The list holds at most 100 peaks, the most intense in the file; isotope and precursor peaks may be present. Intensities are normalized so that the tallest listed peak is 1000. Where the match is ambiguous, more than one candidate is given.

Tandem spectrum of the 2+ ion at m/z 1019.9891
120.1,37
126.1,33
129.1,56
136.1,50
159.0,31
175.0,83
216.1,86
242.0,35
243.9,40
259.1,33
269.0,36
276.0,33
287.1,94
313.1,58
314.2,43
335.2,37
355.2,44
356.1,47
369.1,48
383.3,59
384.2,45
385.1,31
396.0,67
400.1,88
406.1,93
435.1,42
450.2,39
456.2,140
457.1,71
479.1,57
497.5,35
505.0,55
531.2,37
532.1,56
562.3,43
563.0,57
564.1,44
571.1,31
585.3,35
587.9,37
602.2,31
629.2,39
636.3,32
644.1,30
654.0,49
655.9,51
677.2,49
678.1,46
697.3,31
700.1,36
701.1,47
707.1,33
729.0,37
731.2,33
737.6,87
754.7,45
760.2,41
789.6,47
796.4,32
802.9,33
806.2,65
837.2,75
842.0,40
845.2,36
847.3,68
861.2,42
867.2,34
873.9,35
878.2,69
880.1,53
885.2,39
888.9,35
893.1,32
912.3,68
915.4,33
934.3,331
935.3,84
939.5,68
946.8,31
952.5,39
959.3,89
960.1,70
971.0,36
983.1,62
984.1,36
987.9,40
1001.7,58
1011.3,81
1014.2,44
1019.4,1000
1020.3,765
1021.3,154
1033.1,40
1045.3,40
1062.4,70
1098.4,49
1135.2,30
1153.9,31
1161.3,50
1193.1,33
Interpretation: NTAIMSEMVQPHDEPAIR
Probability correct: 99%
Other possibilities: none close
Mods: none; Formula: C85H139N25O29S2; Share of listed intensity explained: 18%; Backbone bonds with an ion: 11 of 17; Species: Drosophila melanogaster; Order taken from the database: N1-T2, S6-V9, P15-I17
Peak labels: 175.0 y1, 216.1 b2, 259.1 a3, 269.0 b3-H2O, 287.1 b3, 400.1 b4, 456.2 y4, 531.2 b5, 585.3 y5, 700.1 y6, 837.2 y7, 861.2 b8-NH3, 934.3 y8, 935.3 y8 iso1, 1062.4 y9

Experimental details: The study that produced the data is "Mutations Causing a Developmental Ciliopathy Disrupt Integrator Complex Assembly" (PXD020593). The study's record names Drosophila melanogaster and Homo sapiens. Sample conditions: strain: S2. The peptides come from proteins digested with trypsin. The mass spectrometer used for acquisition was Orbitrap Fusion. Fragment masses are of low resolution, good to about 0.5 m/z.